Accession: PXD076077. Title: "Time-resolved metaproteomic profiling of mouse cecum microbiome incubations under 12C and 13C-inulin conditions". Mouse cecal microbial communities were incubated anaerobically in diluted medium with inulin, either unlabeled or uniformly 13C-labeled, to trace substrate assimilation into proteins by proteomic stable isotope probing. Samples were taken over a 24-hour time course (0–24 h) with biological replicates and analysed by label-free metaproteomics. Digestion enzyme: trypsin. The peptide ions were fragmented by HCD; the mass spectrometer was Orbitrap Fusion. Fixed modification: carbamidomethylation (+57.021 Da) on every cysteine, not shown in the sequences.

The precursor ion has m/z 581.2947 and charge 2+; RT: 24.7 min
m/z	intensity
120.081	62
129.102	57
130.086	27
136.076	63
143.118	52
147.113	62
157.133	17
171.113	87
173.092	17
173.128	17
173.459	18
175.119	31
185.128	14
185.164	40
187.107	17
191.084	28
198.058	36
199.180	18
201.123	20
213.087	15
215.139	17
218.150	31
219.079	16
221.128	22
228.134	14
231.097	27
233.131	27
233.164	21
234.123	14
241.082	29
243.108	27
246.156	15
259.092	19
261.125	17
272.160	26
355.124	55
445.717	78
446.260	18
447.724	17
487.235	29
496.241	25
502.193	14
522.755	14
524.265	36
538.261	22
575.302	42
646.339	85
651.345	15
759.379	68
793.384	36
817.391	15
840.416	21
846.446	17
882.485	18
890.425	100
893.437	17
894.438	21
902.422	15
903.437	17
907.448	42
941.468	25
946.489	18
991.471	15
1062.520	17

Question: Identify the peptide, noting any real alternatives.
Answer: VATPGMDTIEK - 0.99

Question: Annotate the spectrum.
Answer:
- 129.102: y1-H2O
- 130.086: y1-NH3
- 143.118: a2
- 147.113: y1
- 171.113: b2
- 272.160: b3
- 445.717: y8(2+)
- 487.235: y9-H2O(2+)
- 496.241: y9(2+)
- 502.193: PGMDT internal
- 522.755: y10-H2O(2+)
- 890.425: y8
- 991.471: y9
- 1062.520: y10

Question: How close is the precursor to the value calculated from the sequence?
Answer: Using the theoretical m/z of 581.2946, one obtains an error of +0.1 ppm.

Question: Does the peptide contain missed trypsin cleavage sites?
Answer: None were missed.